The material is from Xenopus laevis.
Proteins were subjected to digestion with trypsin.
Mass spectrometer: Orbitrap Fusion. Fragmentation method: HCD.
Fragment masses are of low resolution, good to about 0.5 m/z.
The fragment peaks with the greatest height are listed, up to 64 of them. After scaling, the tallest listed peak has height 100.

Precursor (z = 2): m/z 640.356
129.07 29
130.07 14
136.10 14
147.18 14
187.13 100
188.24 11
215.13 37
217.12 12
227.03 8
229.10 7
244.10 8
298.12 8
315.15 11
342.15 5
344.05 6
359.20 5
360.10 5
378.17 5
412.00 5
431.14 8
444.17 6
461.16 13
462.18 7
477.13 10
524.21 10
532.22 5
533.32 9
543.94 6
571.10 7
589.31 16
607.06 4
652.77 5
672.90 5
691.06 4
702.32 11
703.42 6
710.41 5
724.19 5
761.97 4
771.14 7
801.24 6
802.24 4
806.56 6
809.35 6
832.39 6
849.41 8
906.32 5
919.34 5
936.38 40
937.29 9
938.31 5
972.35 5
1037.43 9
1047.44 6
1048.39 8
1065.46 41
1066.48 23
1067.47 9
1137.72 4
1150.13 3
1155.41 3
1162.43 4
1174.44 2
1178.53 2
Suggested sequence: TLESFLQWKK, probability 99%
Elemental formula: C61H94N14O16; Share of listed intensity explained: 62%; Bonds covered: 8 of 9; Peptide ends: one end was not made by the enzyme
Peak annotations:
y1 147.18
y3 461.16
y4 589.31
y5 702.32
y6 849.41
y7 936.38
y8 1065.46
y8^2 533.32
y9 1178.53
b2 215.13
b3 344.05
b4 431.14
y1-18 129.07
y3-17 444.17
y6-17 832.39
y7-17 919.34
y8-18 1047.44
y8-17 1048.39
y8-18^2 524.21
b7-18 801.24
a2 187.13
y5+i 703.42
y7+i 937.29
y8+i 1066.48